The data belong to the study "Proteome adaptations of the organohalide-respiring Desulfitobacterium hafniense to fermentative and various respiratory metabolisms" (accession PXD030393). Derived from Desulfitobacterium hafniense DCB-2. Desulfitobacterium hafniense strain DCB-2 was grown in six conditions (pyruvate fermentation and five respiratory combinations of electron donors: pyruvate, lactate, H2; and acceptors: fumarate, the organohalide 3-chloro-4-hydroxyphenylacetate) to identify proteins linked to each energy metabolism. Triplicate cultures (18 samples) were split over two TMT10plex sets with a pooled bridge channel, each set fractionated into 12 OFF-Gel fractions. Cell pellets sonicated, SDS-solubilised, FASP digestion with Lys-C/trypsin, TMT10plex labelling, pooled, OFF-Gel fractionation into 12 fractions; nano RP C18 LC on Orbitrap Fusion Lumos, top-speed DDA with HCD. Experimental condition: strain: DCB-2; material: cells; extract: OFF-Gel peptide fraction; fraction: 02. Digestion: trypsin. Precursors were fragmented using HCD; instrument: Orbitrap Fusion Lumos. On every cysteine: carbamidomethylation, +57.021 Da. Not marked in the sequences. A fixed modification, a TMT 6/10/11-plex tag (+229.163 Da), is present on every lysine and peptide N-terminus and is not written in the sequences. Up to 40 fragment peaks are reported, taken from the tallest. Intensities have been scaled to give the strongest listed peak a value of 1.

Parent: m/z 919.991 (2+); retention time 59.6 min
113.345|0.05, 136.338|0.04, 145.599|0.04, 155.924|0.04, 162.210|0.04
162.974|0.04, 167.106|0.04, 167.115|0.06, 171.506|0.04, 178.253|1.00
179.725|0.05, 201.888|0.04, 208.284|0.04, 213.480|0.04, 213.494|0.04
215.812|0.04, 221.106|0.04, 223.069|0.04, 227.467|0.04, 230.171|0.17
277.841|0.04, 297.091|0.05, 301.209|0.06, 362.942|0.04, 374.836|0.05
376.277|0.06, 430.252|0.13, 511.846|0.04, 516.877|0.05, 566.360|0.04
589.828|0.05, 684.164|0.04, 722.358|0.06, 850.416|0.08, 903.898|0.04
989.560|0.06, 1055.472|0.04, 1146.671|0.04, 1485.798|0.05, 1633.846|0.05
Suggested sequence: AEYEQSAAQAGQK, fairly high
Molecular formula: C73[13C]8H129N19[15N]2O27
Calculated monoisotopic mass: 1837.9576 Da
Explained intensity: 21%
Backbone bonds with an ion: 5 of 12
From protein: Phosphodiester glycosidase domain-containing protein (Dhaf_4308, B8FUP3)
Location: 8-20
Measured neutral mass: 1837.967 Da
Residues the ladder does not order: Y3-E4, S6-Q12
Matched peaks:
ion	m/z
whole tag	230.171
b1	301.209
y1	376.277
b2	430.252
b4	722.358
b5	850.416
y8	989.560